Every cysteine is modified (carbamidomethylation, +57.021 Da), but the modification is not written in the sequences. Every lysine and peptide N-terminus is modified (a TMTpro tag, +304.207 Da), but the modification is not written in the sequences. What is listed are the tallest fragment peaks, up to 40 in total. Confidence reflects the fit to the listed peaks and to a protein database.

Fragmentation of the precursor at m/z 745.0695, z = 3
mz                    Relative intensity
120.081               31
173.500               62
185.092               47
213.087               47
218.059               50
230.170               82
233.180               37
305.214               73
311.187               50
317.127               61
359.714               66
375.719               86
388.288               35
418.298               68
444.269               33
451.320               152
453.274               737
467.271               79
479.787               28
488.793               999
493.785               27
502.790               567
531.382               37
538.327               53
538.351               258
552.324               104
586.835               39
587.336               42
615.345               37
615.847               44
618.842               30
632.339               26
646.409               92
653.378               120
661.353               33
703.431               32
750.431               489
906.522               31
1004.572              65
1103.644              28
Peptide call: ILDGM(ox)FAVCGVPDSK
Conf.: 99%
Modified residues: oxidation on M5 | Monoisotopic mass: 2232.1780 Da | Mass error: +3.9 ppm | From protein: Histidine--tRNA ligase, cytoplasmic (Hars1, Q4QQV4) | Taxon: Rattus norvegicus | Order taken from the database: M5-C9, G10-V11
Fragment assignments: 120.081 imm F; 305.214 intact tag; 317.127 VCG internal; 375.719 y4++; 418.298 b1+; 451.320 y1+; 531.382 b2+; 538.351 y2+; 646.409 b3+; 653.378 y3+; 703.431 b4+; 750.431 y4+; 906.522 y6+; 1004.572 b7-CH4SO+; 1103.644 b8-CH4SO+

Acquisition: The sample was prepared from Rattus norvegicus. Sample details: material: whole brain. Enzyme: trypsin. Recorded with HCD fragmentation (instrument: Orbitrap Fusion).